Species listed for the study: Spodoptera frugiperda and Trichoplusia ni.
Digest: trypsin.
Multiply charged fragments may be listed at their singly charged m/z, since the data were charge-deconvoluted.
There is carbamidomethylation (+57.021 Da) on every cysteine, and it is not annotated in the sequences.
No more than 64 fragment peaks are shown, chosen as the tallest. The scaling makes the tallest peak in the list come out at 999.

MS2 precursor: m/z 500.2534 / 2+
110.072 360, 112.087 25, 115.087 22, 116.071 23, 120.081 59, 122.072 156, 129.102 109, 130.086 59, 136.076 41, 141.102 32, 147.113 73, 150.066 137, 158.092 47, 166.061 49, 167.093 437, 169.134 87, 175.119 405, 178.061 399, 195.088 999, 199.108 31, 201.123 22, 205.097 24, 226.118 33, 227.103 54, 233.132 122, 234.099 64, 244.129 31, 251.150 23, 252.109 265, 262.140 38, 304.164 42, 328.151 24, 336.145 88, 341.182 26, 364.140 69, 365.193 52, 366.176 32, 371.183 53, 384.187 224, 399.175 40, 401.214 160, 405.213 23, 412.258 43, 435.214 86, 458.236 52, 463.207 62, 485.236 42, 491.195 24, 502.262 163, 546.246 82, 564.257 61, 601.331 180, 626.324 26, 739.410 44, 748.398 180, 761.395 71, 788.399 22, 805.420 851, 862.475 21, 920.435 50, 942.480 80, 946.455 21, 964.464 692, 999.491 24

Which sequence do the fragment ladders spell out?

The precursor at m/z 500.2534, charge 2+, has a neutral mass of 998.492 Da.

The y-ion series, read from the C-terminus, with a start of 19.018 (water plus a proton):
y1 175.119: +156.101 = R
y2 304.164: +129.045 = E
y3 401.214: +97.050 = P
y4 502.262: +101.048 = T
y5 601.331: +99.069 = V
y6 748.398: +147.067 = F
y7 805.420: +57.022 = G
y8 942.480: +137.060 = H
Spacing between the final y ion and MH+: 57.02 = G

b series, N-terminal residue first, counted from a proton (1.007):
b2 195.088: +194.081 = a gap that may be G + H (this step gives no order)
b3 252.109: +57.021 = G
b4 399.175: +147.066 = F

The matching sequence is GHGFVTPER, which has a calculated mass of 998.493 Da.

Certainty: high, 99%
Labelled peaks: [(110.072, "Imm-H"), (112.087, "Imm-R-NH3"), (120.081, "Imm-F"), (158.092, "y1-NH3+"), (167.093, "a2+"), (175.119, "y1+"), (195.088, "b2+"), (199.108, "internal TP"), (201.123, "internal VT"), (205.097, "internal GF"), (227.103, "internal PE"), (234.099, "b3-H2O+"), (252.109, "b3+"), (304.164, "y2+"), (328.151, "internal TPE"), (371.183, "a4+"), (384.187, "y3-NH3+"), (399.175, "b4+"), (401.214, "y3+"), (405.213, "internal GFVT"), (485.236, "y4-NH3+"), (502.262, "y4+"), (601.331, "y5+"), (748.398, "y6+"), (788.399, "y7-NH3+"), (805.420, "y7+"), (942.480, "y8+")]